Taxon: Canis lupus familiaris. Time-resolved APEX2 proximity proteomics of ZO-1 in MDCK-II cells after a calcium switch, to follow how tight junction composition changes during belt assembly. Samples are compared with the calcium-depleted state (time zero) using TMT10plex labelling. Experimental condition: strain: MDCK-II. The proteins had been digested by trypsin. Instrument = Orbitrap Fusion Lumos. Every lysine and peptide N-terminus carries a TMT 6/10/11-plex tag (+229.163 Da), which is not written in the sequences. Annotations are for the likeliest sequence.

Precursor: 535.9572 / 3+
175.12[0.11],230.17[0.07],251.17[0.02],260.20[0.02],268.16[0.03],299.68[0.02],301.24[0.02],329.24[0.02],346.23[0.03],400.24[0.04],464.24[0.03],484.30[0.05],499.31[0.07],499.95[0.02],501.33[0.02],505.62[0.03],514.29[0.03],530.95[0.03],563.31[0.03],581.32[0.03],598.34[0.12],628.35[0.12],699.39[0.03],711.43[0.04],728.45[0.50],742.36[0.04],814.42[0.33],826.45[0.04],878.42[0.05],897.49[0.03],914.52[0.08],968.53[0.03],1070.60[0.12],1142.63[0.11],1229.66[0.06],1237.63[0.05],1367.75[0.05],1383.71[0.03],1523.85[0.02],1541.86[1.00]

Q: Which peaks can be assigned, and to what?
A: 175.12 y1, 230.17 whole tag, 251.17 y4²⁺, 299.68 y5-NH3²⁺, 400.24 b2-CH4SO, 464.24 b2, 484.30 y4-NH3, 499.31 b3-CH4SO, 501.33 y4, 563.31 b3, 598.34 y5-NH3, 628.35 b4-CH4SO, 699.39 b5-CH4SO, 711.43 y6-NH3, 728.45 y6, 814.42 b6-CH4SO, 826.45 y7-NH3, 878.42 b6, 897.49 y8-NH3, 914.52 y8, 1142.63 y10, 1229.66 y11, 1367.75 b11-CH4SO

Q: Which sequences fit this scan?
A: {"M[+15.9949]SVEADINGLRR": "99%"}

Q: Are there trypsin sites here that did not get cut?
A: 1, located after R11.